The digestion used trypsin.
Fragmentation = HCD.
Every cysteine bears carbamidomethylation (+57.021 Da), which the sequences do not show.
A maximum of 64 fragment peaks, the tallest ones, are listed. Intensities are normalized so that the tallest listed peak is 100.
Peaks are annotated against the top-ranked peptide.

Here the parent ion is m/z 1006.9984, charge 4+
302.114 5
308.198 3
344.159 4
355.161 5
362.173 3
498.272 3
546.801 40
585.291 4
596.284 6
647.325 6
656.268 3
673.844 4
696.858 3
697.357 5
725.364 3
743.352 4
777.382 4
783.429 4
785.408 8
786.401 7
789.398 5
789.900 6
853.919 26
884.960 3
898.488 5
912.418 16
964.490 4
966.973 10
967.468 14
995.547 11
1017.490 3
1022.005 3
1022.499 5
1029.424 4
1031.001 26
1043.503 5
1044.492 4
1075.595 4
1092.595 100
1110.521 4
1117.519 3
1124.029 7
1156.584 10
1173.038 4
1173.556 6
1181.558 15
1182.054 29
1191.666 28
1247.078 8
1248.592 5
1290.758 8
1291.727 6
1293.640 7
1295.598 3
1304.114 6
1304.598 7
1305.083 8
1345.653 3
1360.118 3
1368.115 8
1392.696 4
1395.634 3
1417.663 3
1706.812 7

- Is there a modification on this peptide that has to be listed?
  Yes, this peptide carries acetylation on the N-terminus.

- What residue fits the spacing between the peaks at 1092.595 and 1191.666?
  The step is 99.071; valine (V) has residue mass 99.068 and matches it.

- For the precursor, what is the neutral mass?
  (m/z − 1.00728) × 4 = 4023.964 Da.

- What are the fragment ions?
  585.291 [y(5)], 785.408 [y(7)], 898.488 [y(8)], 995.547 [y(9)], 498.272 [y(9)(2+)], 1092.595 [y(10)], 546.801 [y(10)(2+)], 1191.666 [y(11)], 362.173 [b(3)], 596.284 [b(5)], 743.352 [b(6)], 1043.503 [b(10)], 1156.584 [b(11)], 1293.640 [b(12)], 647.325 [b(12)(2+)], 1392.696 [b(13)], 696.858 [b(13)(2+)], 725.364 [b(14)(2+)], 789.398 [b(15)(2+)], 1706.812 [b(16)], 853.919 [b(16)(2+)], 966.973 [b(18)(2+)], 1031.001 [b(19)(2+)], 1124.029 [b(20)(2+)], 1181.558 [b(21)(2+)], 1247.078 [b(22)(2+)], 1304.114 [b(23)(2+)], 1368.115 [b(24)(2+)], 912.418 [b(24)(3+)], 1417.663 [b(25)(2+)], 344.159 [b(3)-H2O], 1022.005 [b(19)-H2O(2+)], 1022.499 [b(19)-NH3(2+)], 1173.038 [b(21)-NH3(2+)], 1295.598 [b(23)-NH3(2+)], 302.114 [internal WD], 308.198 [internal PPI], 355.161 [internal QEP], 656.268 [internal PEQWD], 789.900 [b(15)(2+)+i], 967.468 [b(18)(2+)+i], 1182.054 [b(21)(2+)+i]

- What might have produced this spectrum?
  [Acetyl]-ATFPHFGTAAIHVGQEPEQWDMNQVVPPISLSSTYK [99%]

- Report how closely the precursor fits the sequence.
  theoretical_mz=1006.9939; error=+4.5 ppm.

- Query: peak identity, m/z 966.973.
  m/z 966.973 represents b(18)(2+), namely the first 18 residues (ATFPHFGTAAIHVGQEPE), charge 2+.

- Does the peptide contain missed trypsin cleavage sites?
  Missed cleavages: none.